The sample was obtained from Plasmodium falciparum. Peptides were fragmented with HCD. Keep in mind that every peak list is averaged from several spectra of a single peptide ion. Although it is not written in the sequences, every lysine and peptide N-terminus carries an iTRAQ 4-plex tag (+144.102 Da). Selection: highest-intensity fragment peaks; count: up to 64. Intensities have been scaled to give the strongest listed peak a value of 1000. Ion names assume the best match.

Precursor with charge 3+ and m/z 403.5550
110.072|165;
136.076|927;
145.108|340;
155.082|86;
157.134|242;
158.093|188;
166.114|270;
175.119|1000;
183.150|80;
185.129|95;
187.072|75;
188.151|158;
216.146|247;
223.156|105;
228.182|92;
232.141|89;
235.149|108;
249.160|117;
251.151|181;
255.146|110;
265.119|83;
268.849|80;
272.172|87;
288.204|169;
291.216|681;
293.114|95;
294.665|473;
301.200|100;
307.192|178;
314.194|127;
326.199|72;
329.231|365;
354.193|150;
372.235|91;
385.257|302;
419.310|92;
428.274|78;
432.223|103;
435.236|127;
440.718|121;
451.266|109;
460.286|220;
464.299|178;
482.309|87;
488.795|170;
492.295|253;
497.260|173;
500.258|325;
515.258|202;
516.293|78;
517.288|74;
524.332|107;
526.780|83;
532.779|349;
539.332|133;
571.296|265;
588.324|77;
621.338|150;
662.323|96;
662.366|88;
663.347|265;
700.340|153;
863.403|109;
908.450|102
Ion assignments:
imm(Y)	136.076
tag ion	145.108
y(1)-NH3	158.093
y(2)(2+)	166.114
y(1)	175.119
int GE	187.072
a(1)	188.151
b(1)	216.146
int YE-CO	265.119
int YE	293.114
y(5)(2+)	294.665
y(2)-NH3	314.194
b(2)	329.231
y(7)(2+)	440.718
a(3)	464.299
b(3)	492.295
y(8)(2+)	497.260
y(4)-NH3	500.258
y(4)	517.288
y(5)-NH3	571.296
y(5)	588.324
b(4)	621.338
y(6)-NH3	700.340
y(7)-NH3	863.403
Likeliest peptide: ALYEAGERR, probability 99%
Modifications: only the fixed ones
Formula: C49[13C]3H85N16[15N]O16
Calculated monoisotopic mass: 1207.6431 Da
Explained intensity: 51%